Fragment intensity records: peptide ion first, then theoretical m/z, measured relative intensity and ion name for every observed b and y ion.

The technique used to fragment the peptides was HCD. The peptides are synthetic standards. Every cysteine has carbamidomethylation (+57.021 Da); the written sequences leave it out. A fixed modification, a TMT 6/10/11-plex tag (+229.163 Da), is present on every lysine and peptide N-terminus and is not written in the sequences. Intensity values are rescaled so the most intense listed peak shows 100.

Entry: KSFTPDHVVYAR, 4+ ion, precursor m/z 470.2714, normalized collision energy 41
'175.1190': 29 (y1+)
'246.1561': 5 (y2+)
'294.2177': 2 (b1++)
'337.7337': 10 (b2++)
'372.7112': 3 (y6++)
'409.2194': 17 (y3+)
'411.2679': 20 (b3++)
'424.5765': 6 (b7+++)
'461.7917': 28 (b4++)
'508.2878': 53 (y4+)
'510.3181': 2 (b5++)
'567.8316': 100 (b6++)
'587.4281': 2 (b1+)
'607.3562': 26 (y5+)
'636.3611': 4 (b7++)
'744.4152': 5 (y6+)
'821.5286': 2 (b3+)
'859.4421': 1 (y7+)
'922.5762': 3 (b4+)
'956.4948': 2 (y8+)
'1134.6559': 3 (b6+)

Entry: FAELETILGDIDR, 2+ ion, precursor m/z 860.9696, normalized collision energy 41
'175.1190': 100 (y1+)
'290.1459': 9 (y2+)
'377.2386': 39 (b1+)
'403.2299': 70 (y3+)
'448.2757': 27 (b2+)
'518.2569': 5 (y4+)
'575.2784': 9 (y5+)
'577.3184': 56 (b3+)
'688.3624': 8 (y6+)
'690.4024': 25 (b4+)
'801.4465': 7 (y7+)
'819.4450': 40 (b5+)
'902.4942': 35 (y8+)
'920.4927': 35 (b6+)
'1031.5367': 8 (y9+)
'1033.5768': 7 (b7+)
'1144.6208': 13 (y10+)
'1146.6608': 3 (b8+)
'1273.6635': 5 (y11+)
'1318.7092': 5 (b10+)
'1344.7006': 11 (y12+)
'1546.8202': 4 (b12+)

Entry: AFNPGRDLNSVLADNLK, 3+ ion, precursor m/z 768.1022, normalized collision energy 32
'301.2073': 47 (b1+)
'302.2050': 5 (y3++)
'376.2757': 92 (y1+)
'436.7506': 10 (b6++)
'448.2757': 30 (b2+)
'489.3598': 31 (y2+)
'494.2641': 40 (b7++)
'550.8062': 4 (b8++)
'562.3187': 81 (b3+)
'603.4027': 100 (y3+)
'607.8276': 16 (b9++)
'651.3436': 34 (b10++)
'700.8778': 41 (b11++)
'716.3929': 13 (b5+)
'718.4297': 53 (y4+)
'757.4199': 35 (b12++)
'789.4668': 67 (y5+)
'792.9384': 17 (b13++)
'793.9568': 9 (y12++)
'850.4519': 70 (b14++)
'870.9939': 21 (y14++)
'872.4940': 6 (b6+)
'902.5508': 57 (y6+)
'907.4733': 30 (b15++)
'928.0154': 8 (y15++)
'964.0154': 9 (b16++)
'987.5209': 7 (b7+)
'1088.6512': 10 (y8+)
'1202.6942': 6 (y9+)
'1214.6479': 5 (b9+)
'1301.6799': 7 (b10+)
'1315.7783': 9 (y10+)
'1400.7484': 10 (b11+)
'1430.8052': 5 (y11+)
'1513.8324': 6 (b12+)
'1584.8695': 7 (b13+)
'1699.8965': 8 (b14+)

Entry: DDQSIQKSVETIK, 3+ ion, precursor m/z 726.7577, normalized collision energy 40
'345.1971': 24 (b1+)
'376.2757': 100 (y1+)
'460.2241': 65 (b2+)
'489.3598': 20 (y2+)
'588.2827': 21 (b3+)
'590.4075': 27 (y3+)
'631.9078': 6 (y7++)
'637.3613': 19 (b7++)
'675.3147': 28 (b4+)
'680.8773': 25 (b8++)
'695.9371': 11 (y8++)
'719.4501': 33 (y4+)
'730.4115': 14 (b9++)
'752.4792': 5 (y9++)
'788.3987': 22 (b5+)
'794.9328': 29 (b10++)
'795.9952': 6 (y10++)
'818.5185': 13 (y5+)
'845.4566': 19 (b11++)
'860.0245': 11 (y11++)
'901.9987': 4 (b12++)
'905.5505': 26 (y6+)
'916.4573': 22 (b6+)

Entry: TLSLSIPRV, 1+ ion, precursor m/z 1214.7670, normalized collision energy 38
'331.2179': 18 (b1+)
'371.2401': 21 (y3+)
'444.3019': 20 (b2+)
'484.3242': 5 (y4+)
'531.3340': 40 (b3+)
'571.3562': 5 (y5+)
'644.4180': 38 (b4+)
'684.4403': 3 (y6+)
'731.4501': 100 (b5+)
'771.4723': 2 (y7+)
'844.5341': 27 (b6+)
'884.5564': 2 (y8+)
'941.5869': 1 (b7+)
'1097.6880': 9 (b8+)

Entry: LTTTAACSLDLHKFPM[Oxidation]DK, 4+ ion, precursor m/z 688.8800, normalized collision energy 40
'343.2543': 26 (b1+)
'368.1991': 7 (y4++)
'376.2757': 100 (y1+)
'444.3019': 11 (b2+)
'491.3027': 16 (y2+)
'545.3496': 15 (b3+)
'620.3622': 10 (y6++)
'646.3973': 35 (b4+)
'688.8917': 65 (y7++)
'717.4344': 50 (b5+)
'735.3909': 15 (y4+)
'745.4337': 5 (y8++)
'757.3978': 4 (b12++)
'788.4716': 43 (b6+)
'802.9471': 5 (y9++)
'859.4892': 7 (y10++)
'882.4592': 8 (y5+)
'948.5022': 11 (b7+)
'1018.5391': 8 (y13++)
'1035.5342': 11 (b8+)
'1263.6453': 24 (b10+)
'1376.7292': 5 (b11+)

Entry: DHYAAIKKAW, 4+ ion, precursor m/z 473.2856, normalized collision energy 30
'205.0972': 3 (y1+)
'241.6317': 22 (b2++)
'276.1343': 3 (y2+)
'323.1633': 41 (b3++)
'345.1971': 15 (b1+)
'358.6819': 36 (b4++)
'394.2004': 15 (b5++)
'419.9167': 6 (b7+++)
'470.2954': 3 (y8+++)
'482.2561': 100 (b2+)
'495.8287': 27 (y4++)
'515.9817': 2 (y9+++)
'539.0027': 3 (b8+++)
'552.3707': 30 (y5++)
'562.6817': 4 (b9+++)
'587.8893': 94 (y6++)
'623.4078': 94 (y7++)
'633.3922': 7 (y3+)
'645.3194': 3 (b3+)
'704.9395': 13 (y8++)
'716.3565': 1 (b4+)
'787.3936': 2 (b5+)

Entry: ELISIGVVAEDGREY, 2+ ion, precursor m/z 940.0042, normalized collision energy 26
'359.2128': 31 (b1+)
'467.2249': 1 (y3+)
'472.2969': 35 (b2+)
'524.2463': 100 (y4+)
'585.3809': 48 (b3+)
'639.2733': 16 (y5+)
'672.4130': 19 (b4+)
'768.3159': 4 (y6+)
'784.9459': 17 (b13++)
'785.4970': 23 (b5+)
'839.3530': 10 (y7+)
'842.5185': 8 (b6+)
'849.4672': 21 (b14++)
'938.4214': 9 (y8+)
'941.5869': 13 (b7+)
'1037.4899': 3 (y9+)
'1040.6553': 9 (b8+)
'1094.5112': 14 (y10+)
'1240.7350': 3 (b10+)
'1294.6273': 8 (y12+)
'1355.7620': 10 (b11+)
'1407.7114': 2 (y13+)

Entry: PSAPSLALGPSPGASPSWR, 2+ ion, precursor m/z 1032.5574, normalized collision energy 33
'175.1190': 19 (y1+)
'327.2230': 2 (b1+)
'361.1983': 4 (y2+)
'414.2550': 47 (b2+)
'485.2921': 100 (b3+)
'545.2831': 16 (y4+)
'582.3448': 3 (b4+)
'632.3151': 7 (y5+)
'669.3769': 12 (b5+)
'703.3522': 2 (y6+)
'760.3737': 1 (y7+)
'782.4610': 18 (b6+)
'790.4150': 2 (y16++)
'853.4981': 27 (b7+)
'857.4265': 13 (y8+)
'944.4584': 2 (y9+)
'966.5822': 24 (b8+)
'1041.5112': 14 (y10+)
'1098.5327': 26 (y11+)
'1207.6884': 8 (b11+)
'1211.6167': 11 (y12+)
'1282.6538': 11 (y13+)
'1361.7626': 1 (b13+)
'1395.7379': 3 (y14+)
'1432.7998': 2 (b14+)
'1482.7699': 1 (y15+)
'1519.8318': 2 (b15+)
'1579.8228': 20 (y16+)
'1650.8599': 2 (y17+)

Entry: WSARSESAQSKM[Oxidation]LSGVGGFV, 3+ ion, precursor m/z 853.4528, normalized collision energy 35
'118.0863': 29 (y1+)
'265.1547': 100 (y2+)
'365.7135': 43 (b4++)
'416.2495': 29 (b1+)
'473.7508': 57 (b6++)
'517.2668': 14 (b7++)
'535.2875': 14 (y6+)
'552.7854': 14 (b8++)
'574.3187': 43 (b3+)
'616.8147': 29 (b9++)
'622.3195': 14 (y7+)
'660.3307': 14 (b10++)
'838.9597': 43 (b11++)
'912.4774': 29 (b12++)
'946.4944': 14 (b6+)
'1041.0461': 43 (b15++)
'1072.0543': 14 (y19++)
'1090.5803': 14 (b16++)
'1119.0911': 14 (b17++)
'1147.6018': 29 (b18++)

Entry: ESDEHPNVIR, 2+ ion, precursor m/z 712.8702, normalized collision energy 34
'175.1190': 62 (y1+)
'288.2030': 6 (y2+)
'359.2128': 38 (b1+)
'446.2448': 16 (b2+)
'519.7381': 51 (b7++)
'561.2718': 100 (b3+)
'569.2723': 43 (b8++)
'598.3671': 47 (y5+)
'625.8144': 16 (b9++)
'690.3144': 58 (b4+)
'735.4260': 70 (y6+)
'827.3733': 66 (b5+)
'864.4686': 71 (y7+)
'1066.5276': 29 (y9+)
'1250.6215': 31 (b9+)

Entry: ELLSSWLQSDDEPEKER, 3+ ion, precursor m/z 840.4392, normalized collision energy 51
'175.1190': 27 (y1+)
'304.1616': 4 (y2+)
'331.2133': 46 (y3++)
'359.2128': 100 (b1+)
'472.2969': 67 (b2+)
'585.3809': 35 (b3+)
'661.4194': 3 (y3+)
'672.4130': 25 (b4+)
'759.4450': 11 (b5+)
'887.5148': 6 (y5+)
'1016.5574': 2 (y6+)
'1131.5844': 1 (y7+)

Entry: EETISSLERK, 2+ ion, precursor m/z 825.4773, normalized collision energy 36
'359.2128': 43 (b1+)
'376.2757': 100 (y1+)
'488.2554': 40 (b2+)
'532.3768': 40 (y2+)
'581.8533': 16 (y8++)
'589.3031': 39 (b3+)
'637.8431': 26 (b9++)
'646.3746': 19 (y9++)
'702.3871': 30 (b4+)
'789.4192': 24 (b5+)
'861.5355': 10 (y5+)
'876.4512': 13 (b6+)
'948.5676': 36 (y6+)
'989.5353': 13 (b7+)
'1061.6516': 13 (y7+)
'1118.5779': 25 (b8+)
'1162.6993': 30 (y8+)
'1291.7419': 33 (y9+)